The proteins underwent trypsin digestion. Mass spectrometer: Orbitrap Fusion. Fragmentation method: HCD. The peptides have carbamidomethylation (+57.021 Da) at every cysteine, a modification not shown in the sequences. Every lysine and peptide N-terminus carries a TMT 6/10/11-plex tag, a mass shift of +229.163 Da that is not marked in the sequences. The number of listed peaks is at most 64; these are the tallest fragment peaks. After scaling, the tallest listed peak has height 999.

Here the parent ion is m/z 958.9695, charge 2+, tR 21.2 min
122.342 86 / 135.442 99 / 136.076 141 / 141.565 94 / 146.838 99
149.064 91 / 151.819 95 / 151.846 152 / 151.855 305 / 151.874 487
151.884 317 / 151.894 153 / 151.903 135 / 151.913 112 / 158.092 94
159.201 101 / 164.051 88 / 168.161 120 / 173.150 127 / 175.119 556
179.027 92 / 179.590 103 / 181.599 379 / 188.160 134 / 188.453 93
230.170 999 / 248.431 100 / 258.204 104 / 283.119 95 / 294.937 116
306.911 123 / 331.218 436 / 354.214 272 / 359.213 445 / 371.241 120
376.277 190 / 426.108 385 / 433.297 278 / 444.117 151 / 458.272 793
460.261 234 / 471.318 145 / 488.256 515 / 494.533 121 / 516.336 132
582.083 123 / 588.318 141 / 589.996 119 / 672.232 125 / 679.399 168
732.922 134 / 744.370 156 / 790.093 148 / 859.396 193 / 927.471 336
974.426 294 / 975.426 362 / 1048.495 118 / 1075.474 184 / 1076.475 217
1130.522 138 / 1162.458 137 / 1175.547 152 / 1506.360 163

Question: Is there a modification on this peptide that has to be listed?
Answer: Yes, this peptide carries oxidation on M10.

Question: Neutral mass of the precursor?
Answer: Mass (neutral) 1915.924 Da, computed as (m/z − 1.00728) × 2.

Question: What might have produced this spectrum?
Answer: EEQQDDTVYM[Oxidation]GK
Confidence in the match: 0.98
Runners-up: -

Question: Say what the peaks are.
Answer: 136.076 imm. Y; 230.170 tag ion; 331.218 a1; 359.213 b1; 376.277 y1; 433.297 y2; 460.261 a2; 488.256 b2; 516.336 y3-CH4SO; 588.318 a3; 679.399 y4-CH4SO; 744.370 b4; 859.396 b5; 974.426 b6; 975.426 b6 isotope; 1075.474 b7; 1076.475 b7 isotope